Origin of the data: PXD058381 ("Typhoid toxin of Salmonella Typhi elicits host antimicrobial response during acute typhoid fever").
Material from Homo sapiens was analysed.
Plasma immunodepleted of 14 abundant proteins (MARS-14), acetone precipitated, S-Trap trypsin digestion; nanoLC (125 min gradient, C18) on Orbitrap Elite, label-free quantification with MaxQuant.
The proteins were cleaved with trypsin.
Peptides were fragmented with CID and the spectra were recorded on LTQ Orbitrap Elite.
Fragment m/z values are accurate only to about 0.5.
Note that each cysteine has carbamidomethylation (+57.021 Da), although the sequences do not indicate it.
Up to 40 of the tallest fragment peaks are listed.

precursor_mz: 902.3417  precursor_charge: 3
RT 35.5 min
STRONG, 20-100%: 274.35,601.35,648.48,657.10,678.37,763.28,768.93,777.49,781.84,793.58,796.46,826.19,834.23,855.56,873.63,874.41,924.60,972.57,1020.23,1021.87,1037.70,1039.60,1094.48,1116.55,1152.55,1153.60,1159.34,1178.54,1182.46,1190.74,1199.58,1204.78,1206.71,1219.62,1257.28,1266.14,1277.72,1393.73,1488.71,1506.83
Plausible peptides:
  HLVCNGDQDCLD[Dehydrated]GSDEDDCEDVR, probability 0.65
  HLVCNGDQDCLDGS[Dehydrated]DEDDCEDVR, probability 0.15
The fragments leave the site open.
Peak annotations, taking the likeliest candidate: 274.35 = y2, 657.10 = b11^2, 678.37 = y5, 777.49 = b14^2, 793.58 = y6, 796.46 = b7, 826.19 = b15-18^2, 834.23 = y14^2, 924.60 = b8, 1037.70 = y8, 1039.60 = b9, 1094.48 = b19^2, 1152.55 = y9, 1153.60 = y9+i, 1159.34 = b20^2, 1178.54 = y20^2, 1182.46 = b10-17, 1199.58 = b10, 1257.28 = b22-18^2, 1266.14 = b22^2, 1393.73 = y12, 1488.71 = y13-18, 1506.83 = y13